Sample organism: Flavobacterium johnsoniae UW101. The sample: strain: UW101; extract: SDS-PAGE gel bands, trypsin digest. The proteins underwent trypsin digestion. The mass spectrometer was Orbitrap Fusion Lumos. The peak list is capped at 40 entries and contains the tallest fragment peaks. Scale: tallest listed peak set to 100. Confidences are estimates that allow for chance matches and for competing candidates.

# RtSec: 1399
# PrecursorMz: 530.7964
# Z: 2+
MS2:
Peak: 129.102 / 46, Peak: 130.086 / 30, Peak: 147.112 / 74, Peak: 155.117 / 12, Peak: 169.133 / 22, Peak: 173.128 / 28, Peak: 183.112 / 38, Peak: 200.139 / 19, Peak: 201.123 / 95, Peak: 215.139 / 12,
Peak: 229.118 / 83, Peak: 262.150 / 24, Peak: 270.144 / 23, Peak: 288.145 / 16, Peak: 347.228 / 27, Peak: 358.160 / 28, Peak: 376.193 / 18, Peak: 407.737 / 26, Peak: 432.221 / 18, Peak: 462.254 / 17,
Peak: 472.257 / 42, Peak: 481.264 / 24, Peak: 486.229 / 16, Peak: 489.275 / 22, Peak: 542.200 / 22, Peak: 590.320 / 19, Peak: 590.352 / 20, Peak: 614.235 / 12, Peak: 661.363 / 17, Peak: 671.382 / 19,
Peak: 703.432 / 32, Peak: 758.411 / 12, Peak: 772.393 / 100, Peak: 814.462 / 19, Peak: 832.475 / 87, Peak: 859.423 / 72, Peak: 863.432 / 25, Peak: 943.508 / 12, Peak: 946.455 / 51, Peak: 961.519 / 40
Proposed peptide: VEEIKDSIK (secure)
PTMs: none | Elemental formula: C46H81N11O17 | Calculated monoisotopic mass: 1059.5812 Da | Explained intensity: 53% | Backbone bonds with an ion: 7 of 8 | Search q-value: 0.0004 | Protein: MscS Mechanosensitive ion channel (Fjoh_3200, A5FF02) | Taxon: Flavobacterium johnsoniae | Precursor neutral mass: 1059.578 Da | Order not shown by the fragments: S7-I8
Ion assignments:
* 129.10 = y1-18
* 130.09 = y1-17
* 147.11 = y1
* 201.12 = a2
* 229.12 = b2
* 347.23 = y3
* 358.16 = b3
* 407.74 = y7-18^2
* 462.25 = y4
* 472.26 = y8-18^2
* 481.26 = y8^2
* 590.35 = y5
* 703.43 = y6
* 814.46 = y7-18
* 832.48 = y7
* 943.51 = y8-18
* 961.52 = y8